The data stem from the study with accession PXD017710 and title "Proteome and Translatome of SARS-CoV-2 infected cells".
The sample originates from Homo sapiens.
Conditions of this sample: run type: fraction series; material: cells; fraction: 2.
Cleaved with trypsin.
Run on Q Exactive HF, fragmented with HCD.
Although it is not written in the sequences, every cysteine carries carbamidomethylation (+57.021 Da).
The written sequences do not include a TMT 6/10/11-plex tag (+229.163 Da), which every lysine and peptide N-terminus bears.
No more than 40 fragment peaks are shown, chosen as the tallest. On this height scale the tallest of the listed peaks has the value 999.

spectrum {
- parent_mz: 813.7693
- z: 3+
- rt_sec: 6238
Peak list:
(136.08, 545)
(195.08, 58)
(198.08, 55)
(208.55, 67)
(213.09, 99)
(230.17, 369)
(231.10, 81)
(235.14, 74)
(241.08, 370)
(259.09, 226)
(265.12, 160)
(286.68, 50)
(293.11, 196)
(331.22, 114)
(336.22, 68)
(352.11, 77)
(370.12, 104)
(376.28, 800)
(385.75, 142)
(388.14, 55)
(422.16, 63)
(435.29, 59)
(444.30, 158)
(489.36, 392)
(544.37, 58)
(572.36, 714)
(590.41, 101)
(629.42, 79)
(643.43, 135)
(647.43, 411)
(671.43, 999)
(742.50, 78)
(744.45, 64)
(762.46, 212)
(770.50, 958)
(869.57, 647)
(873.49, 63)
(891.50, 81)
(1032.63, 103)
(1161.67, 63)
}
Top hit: TLQVVVYEEEEEDGTLK (confidence 99%)
Modified residues: only the fixed ones
Precursor mass error: +1.1 ppm
Intensity explained: 92%
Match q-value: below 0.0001
Protein: Sickle tail protein homolog (KIAA1217, Q5T5P2)
Observed mass: 2438.286 Da
Labelled peaks: immonium Y at 136.08 | whole tag at 230.17 | int(EE-CO) at 231.10 | int(EE-H2O) at 241.08 | int(EE) at 259.09 | int(YE-CO) at 265.12 | int(YE) at 293.11 | b1 at 331.22 | int(EEE-H2O) at 370.12 | y1 at 376.28 | int(EEE) at 388.14 | int(YEE) at 422.16 | b2 at 444.30 | y2 at 489.36 | a3 at 544.37 | b3 at 572.36 | y3 at 590.41 | y4-H2O at 629.42 | a4 at 643.43 | y4 at 647.43 | b4 at 671.43 | a5 at 742.50 | y5-H2O at 744.45 | y5 at 762.46 | b5 at 770.50 | b6 at 869.57 | y6-H2O at 873.49 | y6 at 891.50 | b7 at 1032.63 | b8 at 1161.67